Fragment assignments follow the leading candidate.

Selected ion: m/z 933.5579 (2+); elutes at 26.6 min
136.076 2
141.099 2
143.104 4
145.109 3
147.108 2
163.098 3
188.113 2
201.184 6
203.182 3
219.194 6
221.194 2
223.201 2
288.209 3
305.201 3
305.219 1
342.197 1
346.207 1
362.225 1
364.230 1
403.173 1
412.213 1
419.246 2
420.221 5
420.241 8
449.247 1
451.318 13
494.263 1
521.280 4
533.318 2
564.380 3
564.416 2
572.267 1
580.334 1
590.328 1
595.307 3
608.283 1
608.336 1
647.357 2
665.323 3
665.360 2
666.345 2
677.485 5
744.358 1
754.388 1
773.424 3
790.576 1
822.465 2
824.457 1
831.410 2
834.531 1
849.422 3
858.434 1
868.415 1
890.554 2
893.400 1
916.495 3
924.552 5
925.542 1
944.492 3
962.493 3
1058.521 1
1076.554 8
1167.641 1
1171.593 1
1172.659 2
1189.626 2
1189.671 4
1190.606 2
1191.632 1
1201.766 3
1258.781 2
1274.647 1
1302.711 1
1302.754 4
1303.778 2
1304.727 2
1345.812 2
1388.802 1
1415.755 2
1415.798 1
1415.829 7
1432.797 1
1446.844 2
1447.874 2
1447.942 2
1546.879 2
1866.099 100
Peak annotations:
| m/z | ion |
|---|---|
| 451.318 | y1 +K[iTRAQ8plex] |
| 677.485 | y3 +LI |
| 790.576 | y4 +I |
| 1201.766 | y8 |
| 1258.781 | y9 +G |
| 1345.812 | y10 +S |
| 420.241 | b1 +[iTRAQ8plex]-D |
| 521.280 | b2 +T |
| 849.422 | b6 |
| 962.493 | b7 +L |
| 1076.554 | b8 +N |
| 1189.626 | b9 +I |
| 1302.711 | b10 +L |
| 1415.798 | b11 +I |
| 831.410 | b6-H2O |
| 944.492 | b7-H2O |
| 1058.521 | b8-H2O |
| 580.334 | a3 |
| 924.552 | parent-H2O++ |
| 1866.099 | parent |
Candidates, best first:
- [iTRAQ8plex]-DTSGPSLNILIK[iTRAQ8plex] - secure, 99%
PTMs: an iTRAQ 8-plex tag on the N-terminus and an iTRAQ 8-plex tag on K12
Elemental formula: C69[13C]14H144N20[15N]2O25
Monoisotopic mass: 1865.1083 Da
Matched intensity: 54%
Bonds covered: 10 of 11
Precursor neutral mass: 1865.101 Da
Residues whose order the peaks leave open: P5-S6

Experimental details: Source organism: Arachis hypogaea. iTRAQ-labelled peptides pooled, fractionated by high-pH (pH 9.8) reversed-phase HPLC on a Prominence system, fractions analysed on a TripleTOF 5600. Sample conditions: run type: fraction series; material: shell; extract: high-pH reversed-phase peptide fraction; itraq channels: mixed treatment conditions. Enzyme: trypsin. MS/MS acquired on TripleTOF 5600.